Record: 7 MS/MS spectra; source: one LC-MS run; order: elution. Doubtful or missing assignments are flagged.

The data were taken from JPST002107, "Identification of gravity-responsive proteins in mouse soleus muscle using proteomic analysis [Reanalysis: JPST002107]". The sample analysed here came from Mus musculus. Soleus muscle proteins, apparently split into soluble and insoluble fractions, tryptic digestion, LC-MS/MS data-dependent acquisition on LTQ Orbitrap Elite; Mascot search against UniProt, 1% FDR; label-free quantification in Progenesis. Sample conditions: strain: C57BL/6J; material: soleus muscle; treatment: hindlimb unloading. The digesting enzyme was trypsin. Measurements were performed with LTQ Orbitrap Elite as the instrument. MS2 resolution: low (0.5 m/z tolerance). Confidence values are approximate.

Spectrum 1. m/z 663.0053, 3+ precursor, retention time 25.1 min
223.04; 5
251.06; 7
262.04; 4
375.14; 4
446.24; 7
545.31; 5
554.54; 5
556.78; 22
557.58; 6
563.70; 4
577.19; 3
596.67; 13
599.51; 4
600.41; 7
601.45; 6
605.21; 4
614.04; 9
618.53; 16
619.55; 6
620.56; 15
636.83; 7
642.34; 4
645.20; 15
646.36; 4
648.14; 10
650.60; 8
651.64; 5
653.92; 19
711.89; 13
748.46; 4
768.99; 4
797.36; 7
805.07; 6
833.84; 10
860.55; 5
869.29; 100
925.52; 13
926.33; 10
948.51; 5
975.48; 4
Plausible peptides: unidentified

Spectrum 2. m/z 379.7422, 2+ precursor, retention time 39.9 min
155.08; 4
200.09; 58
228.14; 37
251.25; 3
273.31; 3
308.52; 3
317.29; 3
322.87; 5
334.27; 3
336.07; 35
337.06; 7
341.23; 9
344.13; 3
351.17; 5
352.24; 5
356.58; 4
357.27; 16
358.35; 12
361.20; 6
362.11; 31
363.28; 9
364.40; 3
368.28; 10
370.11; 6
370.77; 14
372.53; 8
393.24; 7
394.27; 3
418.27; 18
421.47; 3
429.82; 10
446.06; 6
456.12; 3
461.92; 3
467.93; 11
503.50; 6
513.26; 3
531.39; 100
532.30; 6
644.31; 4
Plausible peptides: unidentified

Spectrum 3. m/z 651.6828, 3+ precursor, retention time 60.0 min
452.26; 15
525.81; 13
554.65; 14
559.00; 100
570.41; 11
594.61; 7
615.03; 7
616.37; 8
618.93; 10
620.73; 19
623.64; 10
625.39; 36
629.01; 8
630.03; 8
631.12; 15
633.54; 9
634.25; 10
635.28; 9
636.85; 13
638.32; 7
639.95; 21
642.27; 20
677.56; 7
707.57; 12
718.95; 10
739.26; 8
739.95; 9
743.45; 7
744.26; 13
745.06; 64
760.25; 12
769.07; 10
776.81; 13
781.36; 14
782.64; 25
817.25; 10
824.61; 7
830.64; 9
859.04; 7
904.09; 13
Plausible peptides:
  NDYKLVTDTPVYVQAVK [probable]
Peaks accounted for: [(452.26, "y8^2+"), (525.81, "b9^2+"), (615.03, "b11-H2O^2+"), (616.37, "b5-H2O"), (634.25, "b5"), (707.57, "y6"), (904.09, "b16^2+")]

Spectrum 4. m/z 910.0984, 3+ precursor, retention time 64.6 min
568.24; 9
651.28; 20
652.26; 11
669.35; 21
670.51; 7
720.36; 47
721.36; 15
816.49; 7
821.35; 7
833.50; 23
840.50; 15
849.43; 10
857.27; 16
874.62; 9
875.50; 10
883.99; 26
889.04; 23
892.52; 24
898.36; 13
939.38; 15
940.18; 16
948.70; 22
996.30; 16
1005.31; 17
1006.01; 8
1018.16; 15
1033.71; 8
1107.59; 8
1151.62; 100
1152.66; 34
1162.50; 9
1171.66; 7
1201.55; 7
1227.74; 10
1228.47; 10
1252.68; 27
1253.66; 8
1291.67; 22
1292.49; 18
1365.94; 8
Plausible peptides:
  EFEM[Oxidation]SNLQSKIEDEQALGM[Oxidation]QLQK [probable]
Peaks accounted for: [(720.36, "y6"), (721.36, "y6 isotope"), (816.49, "y7-NH3"), (833.50, "y7"), (939.38, "b16-H2O^2+"), (948.70, "b16^2+"), (1005.31, "b17^2+"), (1033.71, "b18^2+"), (1227.74, "b21^2+")]

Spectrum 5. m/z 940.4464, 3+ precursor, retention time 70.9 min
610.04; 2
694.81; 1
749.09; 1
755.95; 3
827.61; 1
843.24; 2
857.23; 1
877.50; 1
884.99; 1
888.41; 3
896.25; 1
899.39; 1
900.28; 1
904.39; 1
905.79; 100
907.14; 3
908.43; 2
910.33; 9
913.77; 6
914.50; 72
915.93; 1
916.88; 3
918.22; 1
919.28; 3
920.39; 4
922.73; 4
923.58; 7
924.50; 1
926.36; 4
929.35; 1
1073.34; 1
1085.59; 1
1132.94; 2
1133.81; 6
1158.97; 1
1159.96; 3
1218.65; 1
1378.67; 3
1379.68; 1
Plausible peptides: not identified

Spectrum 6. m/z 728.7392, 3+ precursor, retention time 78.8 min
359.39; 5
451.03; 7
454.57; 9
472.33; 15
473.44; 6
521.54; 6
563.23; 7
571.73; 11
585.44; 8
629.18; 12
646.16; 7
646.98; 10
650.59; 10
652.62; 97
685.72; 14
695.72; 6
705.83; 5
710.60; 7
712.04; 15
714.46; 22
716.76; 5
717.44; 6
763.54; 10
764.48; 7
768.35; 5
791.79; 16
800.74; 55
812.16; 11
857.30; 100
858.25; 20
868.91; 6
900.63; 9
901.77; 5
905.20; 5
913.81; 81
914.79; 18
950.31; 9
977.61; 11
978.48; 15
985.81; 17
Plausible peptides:
  TEKLLETIDQLHLEFAKR [secure]
Peaks accounted for: [(359.39, "b3"), (472.33, "b4"), (473.44, "b4 isotope"), (521.54, "y4"), (571.73, "y9^2+ or y14^3+"), (585.44, "b5"), (629.18, "y10^2+"), (685.72, "y11^2+"), (714.46, "b6"), (763.54, "y6"), (764.48, "y6 isotope"), (800.74, "y13^2+"), (857.30, "y14^2+"), (900.63, "y7 or a8"), (913.81, "y15^2+"), (977.61, "y16^2+")]

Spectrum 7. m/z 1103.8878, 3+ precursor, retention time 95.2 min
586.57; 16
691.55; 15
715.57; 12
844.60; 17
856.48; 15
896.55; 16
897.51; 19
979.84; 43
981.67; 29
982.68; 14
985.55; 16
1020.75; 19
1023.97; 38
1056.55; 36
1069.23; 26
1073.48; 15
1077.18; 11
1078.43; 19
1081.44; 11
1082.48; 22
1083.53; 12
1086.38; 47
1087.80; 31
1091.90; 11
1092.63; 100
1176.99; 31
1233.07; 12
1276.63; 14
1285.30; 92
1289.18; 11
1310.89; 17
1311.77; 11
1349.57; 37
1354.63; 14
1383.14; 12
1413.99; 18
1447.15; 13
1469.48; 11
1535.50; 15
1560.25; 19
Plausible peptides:
  QIDQEKSELQASLEEAEASLEHEEGKILR [probable]
Peaks accounted for: [(586.57, "y5"), (691.55, "y12^2+"), (715.57, "y6"), (844.60, "y7"), (981.67, "y8"), (982.68, "y8 isotope"), (985.55, "y26^3+"), (1020.75, "y18^2+"), (1023.97, "y27^3+"), (1091.90, "b20-H2O^2+"), (1176.99, "y21^2+"), (1289.18, "b23-H2O^2+"), (1310.89, "y11"), (1311.77, "y11 isotope")]